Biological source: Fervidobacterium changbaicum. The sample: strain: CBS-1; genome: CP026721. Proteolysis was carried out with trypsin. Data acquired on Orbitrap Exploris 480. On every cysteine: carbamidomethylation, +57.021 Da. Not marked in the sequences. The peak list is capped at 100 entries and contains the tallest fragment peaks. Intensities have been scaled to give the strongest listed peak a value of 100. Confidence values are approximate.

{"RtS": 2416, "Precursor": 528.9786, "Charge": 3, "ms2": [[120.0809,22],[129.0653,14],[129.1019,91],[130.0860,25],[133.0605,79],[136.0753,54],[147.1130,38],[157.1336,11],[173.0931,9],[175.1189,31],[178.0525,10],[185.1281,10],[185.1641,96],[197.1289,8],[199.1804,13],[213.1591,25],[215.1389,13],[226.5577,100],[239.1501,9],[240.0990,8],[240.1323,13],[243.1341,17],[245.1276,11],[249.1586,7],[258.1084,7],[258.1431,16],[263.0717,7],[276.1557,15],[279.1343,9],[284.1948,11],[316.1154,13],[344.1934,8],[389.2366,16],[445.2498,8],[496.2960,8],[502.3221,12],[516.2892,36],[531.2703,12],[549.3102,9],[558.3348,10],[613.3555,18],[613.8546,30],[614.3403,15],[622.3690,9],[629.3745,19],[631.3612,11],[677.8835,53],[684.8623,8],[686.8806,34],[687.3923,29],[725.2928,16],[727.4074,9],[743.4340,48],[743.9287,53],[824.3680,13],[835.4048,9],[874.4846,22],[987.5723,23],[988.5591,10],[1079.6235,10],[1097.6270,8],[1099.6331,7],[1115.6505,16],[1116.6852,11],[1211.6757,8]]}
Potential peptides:
- VLEQKLDKEILEK: 99%
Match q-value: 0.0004; Protein: Vitamin B12-dependent ribonucleotide reductase (CBS1_01785, A0ABX5QQ49); Organism: Fervidobacterium changbaicum
Ion assignments:
a2: 185.1641
y1-H2O: 129.1019
y11-H2O²⁺: 677.8835
y12²⁺: 743.4340
y1: 147.1130
y11²⁺: 686.8806
y10-NH3²⁺: 613.8546
y1-NH3: 130.0860
b2: 213.1591
y8: 987.5723
y7: 874.4846
y5-H2O: 613.3555
y9: 1115.6505
y2-H2O: 258.1431
y3: 389.2366
y2: 276.1557
y5-NH3: 614.3403
y4: 502.3221
y5: 631.3612
y9²⁺: 558.3348
y10²⁺: 622.3690